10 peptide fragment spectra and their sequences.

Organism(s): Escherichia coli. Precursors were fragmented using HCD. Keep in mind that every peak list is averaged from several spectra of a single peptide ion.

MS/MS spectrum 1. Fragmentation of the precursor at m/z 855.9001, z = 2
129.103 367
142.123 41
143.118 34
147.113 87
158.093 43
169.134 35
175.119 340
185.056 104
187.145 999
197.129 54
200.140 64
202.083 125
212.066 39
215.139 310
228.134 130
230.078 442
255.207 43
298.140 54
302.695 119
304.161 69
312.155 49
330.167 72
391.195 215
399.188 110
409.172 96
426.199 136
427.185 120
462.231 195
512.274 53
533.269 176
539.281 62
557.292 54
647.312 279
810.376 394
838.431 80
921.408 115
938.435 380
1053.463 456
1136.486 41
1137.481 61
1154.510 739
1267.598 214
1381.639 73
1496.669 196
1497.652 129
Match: TLN(+0.98)NLTDQYNAASER, 0.98
Cleavages seen: 13 of 14
Residues the ladder does not order: T1-L2
Peak labels:
y1-17	158.093
y1	175.119
a2	187.145
b2-18	197.129
int(NL-28)	200.140
int(N(+0.98)N-28)	202.083
b2	215.139
int(NL)	228.134
int(N(+0.98)N)	230.078
y2	304.161
b3-18	312.155
b3	330.167
y3	391.195
b4-18	426.199
b4-17	427.185
y4	462.231
y5	533.269
b5-18	539.281
b5	557.292
y6	647.312
y7	810.376
y8-17	921.408
y8	938.435
y9	1053.463
y10-17	1137.481
y10	1154.510
y11	1267.598
y12	1381.639
y13	1496.669
y13 iso1	1497.652

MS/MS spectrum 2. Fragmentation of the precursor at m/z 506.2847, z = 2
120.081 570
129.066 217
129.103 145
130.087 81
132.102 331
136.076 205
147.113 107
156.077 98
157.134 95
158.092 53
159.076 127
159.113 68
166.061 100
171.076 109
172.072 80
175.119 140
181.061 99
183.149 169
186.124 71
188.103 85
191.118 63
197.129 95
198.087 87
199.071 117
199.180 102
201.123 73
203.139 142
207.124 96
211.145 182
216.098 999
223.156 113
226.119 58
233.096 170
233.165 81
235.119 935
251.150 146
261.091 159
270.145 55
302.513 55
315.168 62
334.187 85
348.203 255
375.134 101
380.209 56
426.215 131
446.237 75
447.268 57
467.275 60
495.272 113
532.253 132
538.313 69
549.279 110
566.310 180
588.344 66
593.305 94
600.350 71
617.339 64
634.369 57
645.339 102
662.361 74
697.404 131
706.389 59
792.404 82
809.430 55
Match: TNVPHIFAI, 0.99
Cleavages seen: 7 of 8
Protein match: Dihydrolipoyl dehydrogenase (lpdA, P0A9P0)
Residues the ladder does not order: T1-N2
Peak labels:
immonium F	120.081
y1	132.102
a2	188.103
b2-18	198.087
b2-17	199.071
y2	203.139
b2	216.098
b3	315.168
int(VPH)	334.187
int(PHI)	348.203
int(VPHI)	447.268
int(PHIF)	495.272
b5-17	532.253
b5	549.279
int(PHIFA)	566.310
y5	600.350
a6	634.369
b6-17	645.339
b6	662.361
y6	697.404
b7-17	792.404
b7	809.430

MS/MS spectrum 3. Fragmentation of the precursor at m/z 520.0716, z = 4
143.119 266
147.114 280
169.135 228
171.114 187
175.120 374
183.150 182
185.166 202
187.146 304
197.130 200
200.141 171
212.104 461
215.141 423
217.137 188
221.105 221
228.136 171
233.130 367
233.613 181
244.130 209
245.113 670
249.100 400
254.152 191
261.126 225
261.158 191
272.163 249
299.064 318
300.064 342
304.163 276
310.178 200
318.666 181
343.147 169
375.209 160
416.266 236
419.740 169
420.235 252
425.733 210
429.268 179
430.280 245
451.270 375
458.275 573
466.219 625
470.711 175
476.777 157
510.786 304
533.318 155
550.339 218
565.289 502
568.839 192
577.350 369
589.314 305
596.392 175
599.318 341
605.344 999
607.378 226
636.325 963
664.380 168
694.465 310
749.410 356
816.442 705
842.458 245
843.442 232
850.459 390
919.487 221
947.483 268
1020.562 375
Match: TIRLPIHIVKELNVYLR, 0.90
Cleavages seen: 7 of 16
Protein match: RNA polymerase sigma factor RpoS (rpoS, P13445)
Residues the ladder does not order: T1-I2, R3-I6, I8-L12, Y15-L16
Peak labels:
y1	175.120
a2	187.146
b2-18	197.130
b2	215.141
b7^2+	416.266
y3	451.270
y4	550.339
y5	664.380
b6	694.465

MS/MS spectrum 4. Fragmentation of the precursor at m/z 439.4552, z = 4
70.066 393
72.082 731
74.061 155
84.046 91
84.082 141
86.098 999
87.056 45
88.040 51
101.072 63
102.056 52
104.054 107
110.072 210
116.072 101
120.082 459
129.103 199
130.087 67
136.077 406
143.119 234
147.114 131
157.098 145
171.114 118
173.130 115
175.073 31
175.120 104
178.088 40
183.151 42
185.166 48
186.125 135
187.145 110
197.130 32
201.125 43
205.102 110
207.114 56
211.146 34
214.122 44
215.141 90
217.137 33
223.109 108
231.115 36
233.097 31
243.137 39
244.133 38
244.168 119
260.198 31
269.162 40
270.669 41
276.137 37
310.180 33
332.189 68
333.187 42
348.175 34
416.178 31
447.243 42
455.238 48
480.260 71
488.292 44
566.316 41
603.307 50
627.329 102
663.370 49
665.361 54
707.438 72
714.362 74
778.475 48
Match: TMDDPRNSLFMHYK, 0.90
Cleavages seen: 4 of 13
Residues the ladder does not order: T1-M2, D3-M11
Peak labels:
immonium P	70.066
y1^2+	74.061
immonium K-17	84.082
immonium L/I	86.098
immonium N	87.056
immonium D	88.040
immonium M	104.054
immonium H	110.072
immonium F	120.082
y1-18	129.103
y1-17	130.087
immonium Y	136.077
y1	147.114
int(SL-28)	173.130
int(SL)	201.125
a2	205.102
b2	233.097
y2	310.180
int(FMH)	416.178
y3	447.243
int(PRNS)	455.238

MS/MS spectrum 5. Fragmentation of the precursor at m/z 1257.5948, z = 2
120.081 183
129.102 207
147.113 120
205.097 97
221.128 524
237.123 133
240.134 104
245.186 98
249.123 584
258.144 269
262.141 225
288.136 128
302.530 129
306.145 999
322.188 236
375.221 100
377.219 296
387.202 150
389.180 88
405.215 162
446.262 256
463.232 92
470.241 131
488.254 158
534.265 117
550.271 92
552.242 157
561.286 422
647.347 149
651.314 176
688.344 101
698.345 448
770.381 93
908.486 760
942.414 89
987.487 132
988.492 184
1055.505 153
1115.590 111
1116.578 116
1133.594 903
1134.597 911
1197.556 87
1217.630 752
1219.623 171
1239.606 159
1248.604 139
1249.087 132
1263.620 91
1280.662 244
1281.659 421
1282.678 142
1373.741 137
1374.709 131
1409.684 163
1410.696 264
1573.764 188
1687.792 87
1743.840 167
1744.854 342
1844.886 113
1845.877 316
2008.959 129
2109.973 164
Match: TFGVTYTGN(+0.98)YEFPQPLHDALDK, 0.99
Cleavages seen: 18 of 21
Residues the ladder does not order: T1-F2, P13-Q14, P15-L16
Peak labels:
immonium F	120.081
y1-18	129.102
y1	147.113
int(FG)	205.097
a2	221.128
int(GVT-18)	240.134
b2	249.123
int(GVT)	258.144
y2	262.141
b3-18	288.136
b3	306.145
y3	375.221
a4	377.219
b4-18	387.202
b4	405.215
y4	446.262
int(PLHD)	463.232
int(FPQP)	470.241
b5-18	488.254
int(PLHDA)	534.265
y5	561.286
int(PLHDAL)	647.347
b6-18	651.314
int(PQPLHD)	688.344
y6	698.345
b7	770.381
y8	908.486
b9	942.414
y18^2+	1055.505
y10-18	1115.590
y10-17	1116.578
y10	1133.594
y10 iso1	1134.597
prec-18^2+	1248.604
prec-17^2+	1249.087
y11-17	1263.620
y11	1280.662
y12	1409.684
y12 iso1	1410.696
y14	1687.792
y15	1744.854
y16	1845.877
y17	2008.959
y18	2109.973

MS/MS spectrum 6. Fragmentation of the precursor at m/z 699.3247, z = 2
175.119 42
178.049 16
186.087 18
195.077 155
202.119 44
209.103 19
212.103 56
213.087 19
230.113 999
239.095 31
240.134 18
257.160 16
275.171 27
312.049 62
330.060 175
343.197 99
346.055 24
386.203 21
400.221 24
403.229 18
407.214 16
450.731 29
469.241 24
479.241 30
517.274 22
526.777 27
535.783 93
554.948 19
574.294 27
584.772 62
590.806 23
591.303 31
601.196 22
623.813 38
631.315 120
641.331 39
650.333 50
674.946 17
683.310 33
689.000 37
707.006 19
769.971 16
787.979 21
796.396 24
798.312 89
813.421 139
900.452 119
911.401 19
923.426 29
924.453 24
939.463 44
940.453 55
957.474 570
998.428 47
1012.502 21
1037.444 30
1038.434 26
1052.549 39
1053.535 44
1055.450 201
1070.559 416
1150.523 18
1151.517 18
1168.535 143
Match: TQIGSLS(+79.97)GGNQQK, 0.99
Cleavages seen: 10 of 12
Protein match: Galactose/methyl galactoside import ATP-binding protein MglA (mglA, P0AAG8)
Residues the ladder does not order: T1-Q2, Q12-K13
Peak labels:
a2	202.119
b2-18	212.103
b2-17	213.087
b2	230.113
y2-18	257.160
y2	275.171
b3	343.197
y3-17	386.203
b4	400.221
y3	403.229
y8-98^2+	407.214
y9-98^2+	450.731
b5-18	469.241
y10-98^2+	479.241
y4	517.274
y11-98^2+	535.783
y5	574.294
y11^2+	584.772
y6	631.315
prec-98^2+	650.333
y7	798.312
y8-98	813.421
y9-98	900.452
y8	911.401
y10-98	957.474
y9	998.428
y10-18	1037.444
y10-17	1038.434
y10	1055.450
y11-98	1070.559
y11-18	1150.523
y11-17	1151.517
y11	1168.535

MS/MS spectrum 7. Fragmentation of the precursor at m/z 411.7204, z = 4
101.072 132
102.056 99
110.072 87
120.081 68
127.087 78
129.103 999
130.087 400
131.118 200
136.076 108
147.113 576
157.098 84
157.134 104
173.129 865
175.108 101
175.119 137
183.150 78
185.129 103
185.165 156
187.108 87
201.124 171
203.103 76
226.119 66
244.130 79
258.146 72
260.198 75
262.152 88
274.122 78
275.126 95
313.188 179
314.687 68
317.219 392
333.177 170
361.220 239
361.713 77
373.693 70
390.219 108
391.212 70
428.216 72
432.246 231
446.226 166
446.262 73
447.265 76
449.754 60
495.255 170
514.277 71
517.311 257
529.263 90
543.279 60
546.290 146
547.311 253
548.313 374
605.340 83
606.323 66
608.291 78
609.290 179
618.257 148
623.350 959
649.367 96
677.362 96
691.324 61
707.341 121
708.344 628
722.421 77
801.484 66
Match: TTKDPIKNEANN(+0.98)GLK, 0.99
Cleavages seen: 10 of 14
Residues the ladder does not order: K3-D4, I6-N8
Peak labels:
immonium E	102.056
y1-18	129.103
y1-17	130.087
y1	147.113
b3-18^2+	157.098
a2	175.108
b2	203.103
y2	260.198
b3-18	313.188
y3	317.219
b4-18	428.216
y4	432.246
b4	446.226
b8^2+	449.754
b9^2+	514.277
y5-17	529.263
b5	543.279
y5	546.290

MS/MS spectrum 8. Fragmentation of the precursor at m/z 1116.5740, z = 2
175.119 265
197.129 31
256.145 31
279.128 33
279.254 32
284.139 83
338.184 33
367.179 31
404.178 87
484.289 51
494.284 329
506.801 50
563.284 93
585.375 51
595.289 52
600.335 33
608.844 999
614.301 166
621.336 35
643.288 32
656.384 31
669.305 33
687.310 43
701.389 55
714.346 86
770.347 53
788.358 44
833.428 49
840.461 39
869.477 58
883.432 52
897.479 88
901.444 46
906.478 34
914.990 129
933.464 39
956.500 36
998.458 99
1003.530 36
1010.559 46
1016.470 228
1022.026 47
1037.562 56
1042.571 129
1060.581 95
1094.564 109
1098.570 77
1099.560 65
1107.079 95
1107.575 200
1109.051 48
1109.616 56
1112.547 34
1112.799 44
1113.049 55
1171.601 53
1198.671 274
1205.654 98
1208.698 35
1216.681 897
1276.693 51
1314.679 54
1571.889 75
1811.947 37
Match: SSQTPWTLDPVAVGALDYRR, 0.90
Cleavages seen: 7 of 19
Protein match: Hydroxyethylthiazole kinase (thiM, P76423)
Residues the ladder does not order: S1-T4, P5-W6, P10-D17, Y18-R19
Peak labels:
y1	175.119
int(PV)	197.129
int(PW-28)	256.145
int(PW)	284.139
b4	404.178
y3	494.284
y11-17^2+	600.335
y11^2+	608.844
b6-18	669.305
b6	687.310
b7-18	770.347
b7	788.358
y7-17	833.428
b8-18	883.432
b8	901.444
y16-17^2+	906.478
y16^2+	914.990
y17-18^2+	956.500
b9-18	998.458
y9-17	1003.530
b9	1016.470
prec-18^2+	1107.575
y11-18	1198.671
y11	1216.681
y12-17	1314.679
y16-17	1811.947

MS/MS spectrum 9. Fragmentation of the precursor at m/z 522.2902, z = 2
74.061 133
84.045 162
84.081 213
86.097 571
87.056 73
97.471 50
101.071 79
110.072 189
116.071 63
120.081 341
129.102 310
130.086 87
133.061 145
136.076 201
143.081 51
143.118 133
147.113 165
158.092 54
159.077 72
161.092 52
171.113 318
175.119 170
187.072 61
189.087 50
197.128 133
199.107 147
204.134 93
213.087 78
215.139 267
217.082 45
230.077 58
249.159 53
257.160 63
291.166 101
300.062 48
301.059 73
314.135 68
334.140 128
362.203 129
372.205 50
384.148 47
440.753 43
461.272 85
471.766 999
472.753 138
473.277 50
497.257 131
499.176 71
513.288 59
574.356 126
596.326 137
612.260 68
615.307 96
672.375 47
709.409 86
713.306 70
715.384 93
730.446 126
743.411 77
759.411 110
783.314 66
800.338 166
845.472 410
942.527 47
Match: TPN(+0.98)GVLVASGK, 0.99
Cleavages seen: 9 of 10
Protein match: Ribosome-associated inhibitor A (raiA, P0AD49)
Residues the ladder does not order: G4-V5
Peak labels:
a1	74.061
immonium K-17	84.081
immonium L/I	86.097
y1-18	129.102
y1-17	130.086
y1	147.113
int(AS)	159.077
a2	171.113
b2	199.107
y2	204.134
int(PN(+0.98))	213.087
y3	291.166
b3	314.135
y4	362.203
y5	461.272
y10^2+	471.766
prec-18^2+	513.288
y6	574.356
y8	730.446
y9	845.472
y10	942.527

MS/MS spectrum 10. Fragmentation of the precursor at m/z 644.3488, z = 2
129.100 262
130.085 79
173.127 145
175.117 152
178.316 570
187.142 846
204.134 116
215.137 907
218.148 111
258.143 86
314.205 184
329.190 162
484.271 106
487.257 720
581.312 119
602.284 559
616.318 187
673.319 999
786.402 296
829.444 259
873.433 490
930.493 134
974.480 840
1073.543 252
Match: TLVTSIAN(+0.98)SAPGR, 0.99
Cleavages seen: 9 of 12
Protein match: NADH-quinone oxidoreductase subunit L (nuoL, P33607)
Residues the ladder does not order: T1-L2, S9-A10, P11-G12
Peak labels:
y1	175.117
a2	187.142
b2	215.137
b3	314.205
y3	329.190
b5-18	484.271
y5	487.257
y6	602.284
y7	673.319
y8	786.402
y9	873.433
y10	974.480
y11	1073.543